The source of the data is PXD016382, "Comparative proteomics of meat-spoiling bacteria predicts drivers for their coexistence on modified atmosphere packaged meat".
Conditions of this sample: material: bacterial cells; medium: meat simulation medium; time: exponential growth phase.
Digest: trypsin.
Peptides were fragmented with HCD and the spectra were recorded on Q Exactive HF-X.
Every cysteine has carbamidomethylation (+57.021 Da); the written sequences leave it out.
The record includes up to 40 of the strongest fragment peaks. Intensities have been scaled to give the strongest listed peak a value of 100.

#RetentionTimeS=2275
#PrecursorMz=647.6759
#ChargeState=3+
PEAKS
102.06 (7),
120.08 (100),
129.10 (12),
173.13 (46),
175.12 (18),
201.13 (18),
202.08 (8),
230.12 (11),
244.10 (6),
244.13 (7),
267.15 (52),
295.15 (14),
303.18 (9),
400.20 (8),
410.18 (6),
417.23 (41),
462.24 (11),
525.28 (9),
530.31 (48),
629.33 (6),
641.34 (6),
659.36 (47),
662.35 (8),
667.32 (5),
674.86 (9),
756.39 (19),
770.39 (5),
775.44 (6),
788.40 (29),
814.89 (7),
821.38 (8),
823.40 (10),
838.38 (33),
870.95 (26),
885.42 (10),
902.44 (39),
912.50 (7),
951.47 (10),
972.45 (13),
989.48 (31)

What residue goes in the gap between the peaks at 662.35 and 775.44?
Observed difference: 113.09. Matching residue: leucine or isoleucine (L/I). Residue mass: 113.08.

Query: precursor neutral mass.
It is 1940.006 Da, since (m/z − 1.00728) × 3 gives that value.

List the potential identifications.
TVTQYALDHHLSEATVR - 99%

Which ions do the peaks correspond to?
ion	m/z
y(1)	175.12
y(6)	662.35
y(7)	775.44
y(8)	912.50
y(9)^2	525.28
y(12)^2	674.86
y(13)^2	756.39
y(15)^2	870.95
b(2)	201.13
a(2)	173.13
imm E	102.06

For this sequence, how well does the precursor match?
Error +15.8 ppm vs. calculated m/z 647.6657.

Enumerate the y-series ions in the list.
y1, y6, y7, y8, y9, y12, y13 and y15.

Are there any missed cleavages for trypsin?
There are none.

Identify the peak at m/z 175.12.
At m/z 175.12 the ion is y(1), which denotes the last residue (R), charge 1+.